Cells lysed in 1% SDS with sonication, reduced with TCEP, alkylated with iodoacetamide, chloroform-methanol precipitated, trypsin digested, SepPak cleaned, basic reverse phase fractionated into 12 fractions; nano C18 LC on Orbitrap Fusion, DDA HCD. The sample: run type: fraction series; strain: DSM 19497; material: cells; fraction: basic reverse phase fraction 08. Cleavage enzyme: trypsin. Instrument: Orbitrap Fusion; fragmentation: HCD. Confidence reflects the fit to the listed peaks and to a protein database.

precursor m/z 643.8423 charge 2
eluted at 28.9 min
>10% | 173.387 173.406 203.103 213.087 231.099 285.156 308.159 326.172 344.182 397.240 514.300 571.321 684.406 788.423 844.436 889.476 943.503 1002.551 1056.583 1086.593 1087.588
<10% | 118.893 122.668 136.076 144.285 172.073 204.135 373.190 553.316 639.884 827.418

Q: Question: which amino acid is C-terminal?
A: K (lysine).

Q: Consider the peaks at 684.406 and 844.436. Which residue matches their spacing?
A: Peak-to-peak difference 160.030; matches cysteine (C) with carbamidomethylation, residue mass 160.031.

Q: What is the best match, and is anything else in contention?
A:
#1 ETIVC(+57.02)IGPGGVGK, probability 99%

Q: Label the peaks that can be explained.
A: 844.436 -> y9; 571.321 -> y7; 943.503 -> y10; 684.406 -> y8; 326.172 -> b3-H2O; 514.300 -> y6; 213.087 -> b2-H2O; 1056.583 -> y11; 203.103 -> a2; 344.182 -> b3; 231.099 -> b2; 827.418 -> y9-NH3; 204.135 -> y2; 373.190 -> int. IVC(+57.02)

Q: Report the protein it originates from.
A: Arsenical pump-driving ATPase (arsA2, A0A0D8FV08), residues 16 to 28.

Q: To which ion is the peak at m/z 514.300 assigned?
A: The signal at m/z 514.300 is annotated y6: the last 6 residues (PGGVGK), charge 1+.

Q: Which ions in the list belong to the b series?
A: b2 and b3.